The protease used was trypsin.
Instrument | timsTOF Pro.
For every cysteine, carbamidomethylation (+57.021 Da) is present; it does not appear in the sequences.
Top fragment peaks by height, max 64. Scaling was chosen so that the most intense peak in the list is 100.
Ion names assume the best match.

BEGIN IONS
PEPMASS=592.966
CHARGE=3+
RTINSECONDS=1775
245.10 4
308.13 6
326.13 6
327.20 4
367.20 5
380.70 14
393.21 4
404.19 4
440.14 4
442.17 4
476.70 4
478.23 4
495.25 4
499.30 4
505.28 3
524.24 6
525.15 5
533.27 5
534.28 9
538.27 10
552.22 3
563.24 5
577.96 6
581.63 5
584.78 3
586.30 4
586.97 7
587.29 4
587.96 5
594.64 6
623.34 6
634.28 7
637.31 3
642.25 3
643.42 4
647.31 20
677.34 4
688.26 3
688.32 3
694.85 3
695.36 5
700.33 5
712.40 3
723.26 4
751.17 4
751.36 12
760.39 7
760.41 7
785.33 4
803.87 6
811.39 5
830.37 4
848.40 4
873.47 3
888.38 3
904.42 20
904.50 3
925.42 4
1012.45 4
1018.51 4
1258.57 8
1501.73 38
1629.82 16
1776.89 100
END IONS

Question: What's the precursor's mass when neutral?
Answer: 1775.876 Da, found by subtracting 1.00728 from the m/z and multiplying the difference by 3.

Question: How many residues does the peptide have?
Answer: The peptide is 15 residues long.

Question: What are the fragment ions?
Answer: 533.27 y4 | 647.31 y5 +N | 760.39 y6 +I | 380.70 y6++ | 873.47 y7 +I | 637.31 y11++ | 1501.73 y13 +DL | 751.36 y13++ | 1629.82 y14 +K | 904.42 b8 | 830.37 b7-NH3 | 586.97 parent-H2O+++ | 587.29 parent-NH3+++ | 1776.89 parent

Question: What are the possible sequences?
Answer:
  FKDLNNDGIINDKDR (confidence 0.99)

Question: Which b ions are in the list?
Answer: b8.

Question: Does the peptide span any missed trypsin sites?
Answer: It contains 2, located after K2 and K13.